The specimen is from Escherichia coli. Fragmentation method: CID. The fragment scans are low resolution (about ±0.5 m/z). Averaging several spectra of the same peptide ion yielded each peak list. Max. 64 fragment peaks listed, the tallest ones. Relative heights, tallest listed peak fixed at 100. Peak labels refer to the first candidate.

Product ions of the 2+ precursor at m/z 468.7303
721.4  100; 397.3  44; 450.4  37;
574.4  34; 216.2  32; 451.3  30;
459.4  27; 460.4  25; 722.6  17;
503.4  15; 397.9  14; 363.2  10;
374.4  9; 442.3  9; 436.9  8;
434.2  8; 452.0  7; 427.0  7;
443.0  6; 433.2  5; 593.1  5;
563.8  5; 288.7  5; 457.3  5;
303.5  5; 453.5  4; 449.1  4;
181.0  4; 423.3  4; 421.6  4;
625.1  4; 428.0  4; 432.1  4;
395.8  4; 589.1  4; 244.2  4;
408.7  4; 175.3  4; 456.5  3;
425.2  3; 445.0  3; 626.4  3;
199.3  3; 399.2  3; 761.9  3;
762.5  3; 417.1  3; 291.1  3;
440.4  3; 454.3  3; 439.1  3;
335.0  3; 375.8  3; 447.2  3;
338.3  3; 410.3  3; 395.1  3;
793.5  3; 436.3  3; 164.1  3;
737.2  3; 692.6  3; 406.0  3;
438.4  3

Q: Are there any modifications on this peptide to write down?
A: Modifications to report: none.

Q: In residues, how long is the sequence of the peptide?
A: Residues: 8.

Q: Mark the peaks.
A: 175.3: y1, 199.3: b2-NH3, 216.2: b2, 363.2: b3, 374.4: y3, 434.2: b4, 503.4: y4, 574.4: y5, 721.4: y6, 722.6: y6 isotope, 762.5: b7

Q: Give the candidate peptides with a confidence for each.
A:
1) SQFAEAQR (almost certain, 99%)

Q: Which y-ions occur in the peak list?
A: y1, y3, y4, y5 and y6.

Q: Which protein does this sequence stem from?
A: Cysteine desulfurase CsdA (csdA, Q46925), residues 53 to 60.

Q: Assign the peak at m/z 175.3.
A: Identity of m/z 175.3: y1 - the last residue (R), charge 1+.

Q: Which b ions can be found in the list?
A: b2, b3, b4 and b7.